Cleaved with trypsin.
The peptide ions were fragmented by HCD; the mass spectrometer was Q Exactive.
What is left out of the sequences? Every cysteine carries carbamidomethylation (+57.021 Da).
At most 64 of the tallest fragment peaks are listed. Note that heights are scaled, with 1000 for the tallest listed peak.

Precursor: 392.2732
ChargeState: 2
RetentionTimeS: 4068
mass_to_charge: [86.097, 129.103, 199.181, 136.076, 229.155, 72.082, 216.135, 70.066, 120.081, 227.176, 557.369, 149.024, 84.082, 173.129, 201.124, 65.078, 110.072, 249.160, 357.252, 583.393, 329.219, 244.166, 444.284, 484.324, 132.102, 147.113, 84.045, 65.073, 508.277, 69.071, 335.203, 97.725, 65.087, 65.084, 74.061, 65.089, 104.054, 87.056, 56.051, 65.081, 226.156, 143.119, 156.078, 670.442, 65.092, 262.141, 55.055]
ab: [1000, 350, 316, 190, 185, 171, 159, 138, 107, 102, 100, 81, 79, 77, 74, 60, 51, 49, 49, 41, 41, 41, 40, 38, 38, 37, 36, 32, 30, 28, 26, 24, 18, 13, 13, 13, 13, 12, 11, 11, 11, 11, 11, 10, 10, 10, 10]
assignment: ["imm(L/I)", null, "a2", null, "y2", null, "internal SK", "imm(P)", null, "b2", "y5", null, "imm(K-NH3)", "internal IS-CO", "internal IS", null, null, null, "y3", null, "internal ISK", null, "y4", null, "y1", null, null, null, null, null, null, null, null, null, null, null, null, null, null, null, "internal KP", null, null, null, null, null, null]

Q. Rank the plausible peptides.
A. ILISKPL - 99%

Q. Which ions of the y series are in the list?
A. y1, y2, y3, y4 and y5.

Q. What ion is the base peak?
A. The peak at m/z 86.097 comes from imm(L/I), that is, the immonium ion of leucine or isoleucine.

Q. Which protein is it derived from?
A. Polyadenylate-binding protein (NEMVEDRAFT_v1g230864, A7SSV8), residues 361 to 367.

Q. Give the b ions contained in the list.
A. b2.